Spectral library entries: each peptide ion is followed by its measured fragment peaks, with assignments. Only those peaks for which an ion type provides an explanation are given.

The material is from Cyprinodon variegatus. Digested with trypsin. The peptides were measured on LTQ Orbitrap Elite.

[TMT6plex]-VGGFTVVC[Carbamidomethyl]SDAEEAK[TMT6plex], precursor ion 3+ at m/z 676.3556
120.08 62 imm(F)
133.04 213 imm(C(cam))
201.09 44 int. AE
203.07 57 int. SD
230.17 345 intact tag
301.24 42 a1
329.24 93 b1
345.09 89 int. C[Carbamidomethyl]SD-H2O
363.10 147 int. C[Carbamidomethyl]SD
376.28 345 y1
386.26 47 b2
443.28 182 b3
447.31 383 y2
558.35 48 y3-H2O
562.36 142 a4
576.35 309 y3
590.35 348 b4
663.40 208 a5
673.39 505 b5-H2O
687.39 58 y4-H2O
691.40 999 b5
705.40 213 y4
762.47 240 a6
772.46 79 b6-H2O
776.43 122 y5
790.46 626 b6
889.53 221 b7
891.46 49 y6
978.49 71 y7
1251.62 56 b10
ID confidence: almost certain